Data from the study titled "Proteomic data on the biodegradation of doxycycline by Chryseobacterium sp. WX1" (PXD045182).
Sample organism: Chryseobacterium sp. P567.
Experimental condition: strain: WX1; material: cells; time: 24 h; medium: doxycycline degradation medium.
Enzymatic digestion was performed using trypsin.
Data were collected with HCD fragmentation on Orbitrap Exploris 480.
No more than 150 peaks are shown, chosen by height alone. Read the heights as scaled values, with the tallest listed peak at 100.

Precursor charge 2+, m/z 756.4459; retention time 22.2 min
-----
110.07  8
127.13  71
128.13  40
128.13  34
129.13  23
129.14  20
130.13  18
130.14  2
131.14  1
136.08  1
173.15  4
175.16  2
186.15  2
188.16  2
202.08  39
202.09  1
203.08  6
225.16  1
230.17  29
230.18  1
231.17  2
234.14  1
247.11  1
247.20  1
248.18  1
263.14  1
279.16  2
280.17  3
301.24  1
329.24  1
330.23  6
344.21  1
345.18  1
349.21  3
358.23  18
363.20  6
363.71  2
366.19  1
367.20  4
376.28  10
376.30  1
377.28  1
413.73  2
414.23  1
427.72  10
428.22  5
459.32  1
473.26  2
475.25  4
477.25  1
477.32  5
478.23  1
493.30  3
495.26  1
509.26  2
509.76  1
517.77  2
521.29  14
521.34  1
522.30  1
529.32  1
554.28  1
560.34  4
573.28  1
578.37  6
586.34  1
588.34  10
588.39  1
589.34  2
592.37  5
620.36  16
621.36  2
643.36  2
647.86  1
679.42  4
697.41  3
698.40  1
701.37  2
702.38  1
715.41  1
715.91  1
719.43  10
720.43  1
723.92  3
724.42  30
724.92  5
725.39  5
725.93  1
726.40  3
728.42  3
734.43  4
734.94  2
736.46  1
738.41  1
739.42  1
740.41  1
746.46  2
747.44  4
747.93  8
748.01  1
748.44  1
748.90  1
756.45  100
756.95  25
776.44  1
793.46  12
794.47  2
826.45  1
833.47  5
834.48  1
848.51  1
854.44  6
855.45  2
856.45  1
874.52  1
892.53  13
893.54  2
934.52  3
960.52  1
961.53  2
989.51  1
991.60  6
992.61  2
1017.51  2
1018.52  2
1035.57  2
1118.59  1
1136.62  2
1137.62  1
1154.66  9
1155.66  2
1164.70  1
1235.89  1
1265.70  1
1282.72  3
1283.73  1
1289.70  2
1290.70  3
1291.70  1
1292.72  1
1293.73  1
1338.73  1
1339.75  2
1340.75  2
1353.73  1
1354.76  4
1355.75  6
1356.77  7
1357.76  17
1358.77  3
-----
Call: [+229.1629]-QYVVNTTTK[+229.1629]
How sure: 0.99
Other candidates: none close
Calculated mass: 1510.8761 Da
Cleavages seen: 8 of 8
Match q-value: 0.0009
Protein match: Carbamoyl phosphate synthase large chain (carB, A0AAD0YWU3)
Measured neutral mass: 1510.877 Da
Identified fragments: 127.13 reporter, 128.13 reporter, 128.13 reporter, 129.13 reporter, 129.14 reporter, 130.13 reporter, 130.14 reporter, 131.14 reporter, 136.08 immonium Y, 230.17 whole tag, 231.17 whole tag iso1, 330.23 a1, 358.23 b1, 376.28 y1, 377.28 y1 iso1, 459.32 y2-H2O, 477.32 y2, 493.30 a2, 521.29 b2, 522.30 b2 iso1, 578.37 y3, 592.37 a3, 620.36 b3, 621.36 b3 iso1, 679.42 y4, 719.43 b4, 720.43 b4 iso1, 747.44 prec-H2O(2+), 747.93 prec-NH3(2+), 748.44 prec-NH3(2+) iso1, 756.45 prec(2+), 756.95 prec(2+) iso1, 776.44 y5-NH3, 793.46 y5, 794.47 y5 iso1, 833.47 b5, 834.48 b5 iso1, 874.52 y6-H2O, 892.53 y6, 893.54 y6 iso1, 934.52 b6, 991.60 y7, 992.61 y7 iso1, 1035.57 b7, 1118.59 b8-H2O, 1136.62 b8, 1137.62 b8 iso1, 1154.66 y8, 1155.66 y8 iso1